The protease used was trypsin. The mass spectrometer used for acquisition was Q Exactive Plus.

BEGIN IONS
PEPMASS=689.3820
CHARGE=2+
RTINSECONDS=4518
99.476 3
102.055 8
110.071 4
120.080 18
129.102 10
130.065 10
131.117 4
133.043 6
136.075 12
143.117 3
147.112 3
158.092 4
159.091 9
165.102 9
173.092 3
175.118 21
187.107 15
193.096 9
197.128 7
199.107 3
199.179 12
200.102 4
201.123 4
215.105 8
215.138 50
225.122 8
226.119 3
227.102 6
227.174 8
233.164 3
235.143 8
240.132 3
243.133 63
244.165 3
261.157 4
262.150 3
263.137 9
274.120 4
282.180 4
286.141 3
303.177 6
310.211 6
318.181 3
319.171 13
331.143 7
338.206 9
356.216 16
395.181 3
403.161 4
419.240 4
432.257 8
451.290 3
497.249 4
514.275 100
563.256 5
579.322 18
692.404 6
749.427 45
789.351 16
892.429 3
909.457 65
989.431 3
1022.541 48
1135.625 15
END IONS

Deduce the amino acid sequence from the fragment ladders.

The precursor at m/z 689.3820 with charge 2+ has a neutral mass of 1376.749 Da.

Starting from water plus a proton (19.018), the y series reads from the C-terminus:
y1 175.118: +156.100 = R
y2 262.150: +87.032 = S
y3 319.171: +57.021 = G
y4 432.257: +113.086 = L/I
y5 579.322: +147.065 = F
y6 692.404: +113.082 = L/I
y7 749.427: +57.023 = G
y8 909.457: +160.030 = C(+57.02)
y9 1022.541: +113.084 = L/I
y10 1135.625: +113.084 = L/I
Step from the last y ion to MH+: 242.13 = possibly E + L/I, or K + N

From a start of one proton (1.007), the b ions read from the N-terminal end:
b2 243.133: +242.126 = possibly E + L/I, or K + N
b3 356.216: +113.083 = L/I

Reading, N- to C-terminus: [242.126]LLC(cam)GLFLGSR (unresolved stretches are given as masses). Mass does not tell L from I, so L stands for either.

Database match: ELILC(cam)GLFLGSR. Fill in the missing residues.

242.126 Da is EL, whose residues add up to 242.127.
The whole peptide comes to 1376.749 Da, against 1376.749 measured.

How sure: 99%
Matched peaks: y8 = 909.457, b2 = 243.133, a2 = 215.138, y9 = 1022.541, y7 = 749.427, y1 = 175.118, imm F = 120.080, y5 = 579.322, b3 = 356.216, y10 = 1135.625, y3 = 319.171, int. LI-28 = 199.179, b3-18 = 338.206, y4 = 432.257, b2-18 = 225.122, int. LI = 227.174, a1 = 102.055, int. LC(cam)G = 331.143, imm C(cam) = 133.043, y6 = 692.404, y1-17 = 158.092, int. LC(cam) = 274.120, int. LF = 261.157, b4-18 = 451.290, int. LF-28 = 233.164, int. GLF = 318.181, y2 = 262.150, y8-17 = 892.429